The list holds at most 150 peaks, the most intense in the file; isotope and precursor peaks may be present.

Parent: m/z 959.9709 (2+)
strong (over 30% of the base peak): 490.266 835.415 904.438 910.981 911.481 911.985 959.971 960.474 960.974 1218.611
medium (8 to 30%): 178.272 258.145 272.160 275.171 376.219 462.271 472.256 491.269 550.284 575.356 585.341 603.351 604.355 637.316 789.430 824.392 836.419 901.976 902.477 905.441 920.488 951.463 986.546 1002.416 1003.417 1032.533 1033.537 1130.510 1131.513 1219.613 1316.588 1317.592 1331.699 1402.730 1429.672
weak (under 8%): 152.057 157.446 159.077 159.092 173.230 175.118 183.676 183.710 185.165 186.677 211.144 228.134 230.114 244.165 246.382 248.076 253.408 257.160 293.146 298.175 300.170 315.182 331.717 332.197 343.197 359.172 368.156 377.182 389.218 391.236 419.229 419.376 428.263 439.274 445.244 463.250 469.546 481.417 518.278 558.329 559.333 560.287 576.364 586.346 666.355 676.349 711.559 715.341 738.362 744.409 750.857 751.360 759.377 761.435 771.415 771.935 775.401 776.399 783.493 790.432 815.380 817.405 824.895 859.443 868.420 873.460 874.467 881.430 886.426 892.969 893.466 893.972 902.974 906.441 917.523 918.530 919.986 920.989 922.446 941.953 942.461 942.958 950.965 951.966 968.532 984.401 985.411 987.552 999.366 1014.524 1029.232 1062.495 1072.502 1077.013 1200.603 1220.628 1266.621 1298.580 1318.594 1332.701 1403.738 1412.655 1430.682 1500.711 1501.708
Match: TGIFALWKS(ph)PTSSSTQK
Certainty: very strong
PTMs: phosphorylation on S9; Theoretical neutral mass: 1917.9237 Da; Precursor error: +1.8 ppm; Matched intensity: 83%; Backbone bonds with an ion: 14 of 16; Residues whose order the peaks leave open: T1-G2, Q16-K17
What each peak is: 275.171 = y2 | 376.219 = y3 | 463.250 = y4 | 550.284 = y5 | 637.316 = y6 | 738.362 = y7 | 835.415 = y8 | 1002.416 = y9 | 1130.510 = y10 | 1316.588 = y11 | 1429.672 = y12 | 715.341 = y12(2+) | 1500.711 = y13 | 750.857 = y13(2+) | 824.392 = y14(2+) | 159.077 = b2 | 272.160 = b3 | 419.229 = b4 | 490.266 = b5 | 603.351 = b6 | 789.430 = b7 | 917.523 = b8 | 257.160 = y2-18 | 258.145 = y2-17 | 445.244 = y4-18 | 817.405 = y8-18 | 904.438 = y9-98 | 984.401 = y9-18 | 1032.533 = y10-98 | 1218.611 = y11-98 | 1298.580 = y11-18 | 1331.699 = y12-98 | 1412.655 = y12-17 | 666.355 = y12-98(2+) | 1402.730 = y13-98 | 775.401 = y14-98(2+) | 815.380 = y14-18(2+) | 472.256 = b5-18 | 585.341 = b6-18 | 771.415 = b7-18 | 986.546 = b9-98 | 244.165 = a3 | 391.236 = a4 | 462.271 = a5 | 575.356 = a6 | 761.435 = a7 | 910.981 = precursor-98(2+) | 950.965 = precursor-18(2+) | 951.463 = precursor-17(2+) | 959.971 = precursor(2+) | 230.114 = int. TQ | 300.170 = int. LW | 315.182 = int. WK | 332.197 = int. IFA | 389.218 = int. GIFA | 428.263 = int. LWK | 518.278 = int. FALW | 159.092 = imm(W) | 491.269 = b5 M+1 | 576.364 = a6 M+1 | 586.346 = b6-18 M+1 | 604.355 = b6 M+1 | 751.360 = y13(2+) M+1 | 790.432 = b7 M+1 | 824.895 = y14(2+) M+1 | 836.419 = y8 M+1 | 905.441 = y9-98 M+1 | 906.441 = y9-98 M+2 | 911.481 = precursor-98(2+) M+1 | 911.985 = precursor-98(2+) M+2 | 918.530 = b8 M+1 | 951.966 = precursor-17(2+) M+1 | 960.474 = precursor(2+) M+1 | 960.974 = precursor(2+) M+2 | 985.411 = y9-18 M+1 | 987.552 = b9-98 M+1 | 1003.417 = y9 M+1 | 1033.537 = y10-98 M+1 | 1131.513 = y10 M+1 | 1219.613 = y11-98 M+1 | 1220.628 = y11-98 M+2 | 1317.592 = y11 M+1 | 1318.594 = y11 M+2 | 1332.701 = y12-98 M+1 | 1403.738 = y13-98 M+1 | 1430.682 = y12 M+1 | 1501.708 = y13 M+1

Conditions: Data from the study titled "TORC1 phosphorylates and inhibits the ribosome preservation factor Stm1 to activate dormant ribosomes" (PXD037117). The study's record names Saccharomyces cerevisiae and Homo sapiens. Recorded for this sample: extract: phosphopeptides (Fe(III)-IMAC enrichment). Acquisition was done on Orbitrap Fusion Lumos.